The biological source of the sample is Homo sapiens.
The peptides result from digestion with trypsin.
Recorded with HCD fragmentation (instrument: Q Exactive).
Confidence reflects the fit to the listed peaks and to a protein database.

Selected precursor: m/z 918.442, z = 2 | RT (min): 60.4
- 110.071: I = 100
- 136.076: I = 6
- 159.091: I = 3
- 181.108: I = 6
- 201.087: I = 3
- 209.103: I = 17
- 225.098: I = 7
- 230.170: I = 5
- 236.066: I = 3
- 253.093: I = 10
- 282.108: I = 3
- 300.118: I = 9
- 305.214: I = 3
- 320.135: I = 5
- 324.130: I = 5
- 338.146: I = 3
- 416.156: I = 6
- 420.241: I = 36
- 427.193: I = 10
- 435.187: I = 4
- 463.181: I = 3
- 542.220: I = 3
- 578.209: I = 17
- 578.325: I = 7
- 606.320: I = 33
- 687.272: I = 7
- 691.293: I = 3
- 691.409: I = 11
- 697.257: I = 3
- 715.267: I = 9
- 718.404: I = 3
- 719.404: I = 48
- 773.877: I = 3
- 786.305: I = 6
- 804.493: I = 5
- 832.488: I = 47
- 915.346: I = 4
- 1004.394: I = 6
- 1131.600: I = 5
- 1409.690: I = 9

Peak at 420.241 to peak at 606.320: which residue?
It works out to 186.079, which fits tryptophan (W) (residue mass 186.079).

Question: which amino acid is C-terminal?
A = alanine.

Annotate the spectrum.
- imm H, 110.071
- imm Y, 136.076
- imm W, 159.091
- int(HA-CO), 181.108
- y(2)-H2O, 201.087
- int(HA), 209.103
- int(DH-CO), 225.098
- int(DH), 253.093
- int(PSD-H2O), 282.108
- int(PSD), 300.118
- cleaved tag, 305.214
- int(HAE-H2O), 320.135
- int(DHA), 324.130
- int(HAE), 338.146
- int(YDH), 416.156
- b(1), 420.241
- y(4), 427.193
- int(PSDY), 463.181
- y(5), 542.220
- int(PSDYD), 578.209
- a(2), 578.325
- b(2), 606.320
- y(6)-H2O, 687.272
- a(3), 691.409
- int(PSDYDH), 715.267
- b(3), 719.404
- b(10)++, 773.877
- a(4), 804.493
- b(4), 832.488
- y(9), 1004.394
- b(7), 1131.600
- b(9), 1409.690

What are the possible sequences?
[TMTpro]-DWILPSDYDHAEA (confidence 99%)